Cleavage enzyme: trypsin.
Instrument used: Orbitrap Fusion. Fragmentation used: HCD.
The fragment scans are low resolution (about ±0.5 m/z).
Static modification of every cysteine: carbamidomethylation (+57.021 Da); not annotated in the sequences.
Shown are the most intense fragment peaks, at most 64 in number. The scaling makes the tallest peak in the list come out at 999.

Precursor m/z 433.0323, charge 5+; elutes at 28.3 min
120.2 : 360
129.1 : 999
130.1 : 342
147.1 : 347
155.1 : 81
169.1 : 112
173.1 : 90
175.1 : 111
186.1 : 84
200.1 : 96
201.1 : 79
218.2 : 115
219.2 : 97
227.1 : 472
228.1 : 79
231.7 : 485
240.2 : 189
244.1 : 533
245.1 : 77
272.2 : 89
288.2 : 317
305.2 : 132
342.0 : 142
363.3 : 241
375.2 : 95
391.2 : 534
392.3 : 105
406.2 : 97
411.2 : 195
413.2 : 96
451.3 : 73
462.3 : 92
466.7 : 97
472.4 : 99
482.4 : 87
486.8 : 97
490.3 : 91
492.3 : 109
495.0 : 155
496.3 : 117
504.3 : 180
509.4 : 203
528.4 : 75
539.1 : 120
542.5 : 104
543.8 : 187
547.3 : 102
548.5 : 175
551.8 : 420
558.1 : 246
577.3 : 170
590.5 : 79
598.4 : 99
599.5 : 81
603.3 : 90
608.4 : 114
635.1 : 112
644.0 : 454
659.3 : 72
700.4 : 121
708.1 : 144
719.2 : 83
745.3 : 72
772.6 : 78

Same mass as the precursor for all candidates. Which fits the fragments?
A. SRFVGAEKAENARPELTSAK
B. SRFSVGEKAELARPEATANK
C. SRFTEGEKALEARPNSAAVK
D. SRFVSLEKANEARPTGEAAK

A, i.e. SRFVGAEKAENARPELTSAK. Compare the matched b and y ions: 22 for A, 7 for B, 7 for C and 11 for D.

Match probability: 99%
Identified fragments:
y1 147.1
y2 218.2
y3 305.2
y4 406.2
y7 745.3
y8++ 451.3
y10++ 543.8
y11++ 608.4
y12++ 644.0
y13++ 708.1
y14++ 772.6
b2 244.1
b3 391.2
b4 490.3
b5 547.3
y1-H2O 129.1
y2-H2O 200.1
b2-NH3 227.1
a6 590.5
a3 or y10+++ 363.3
F immonium 120.2
b3 13C 392.3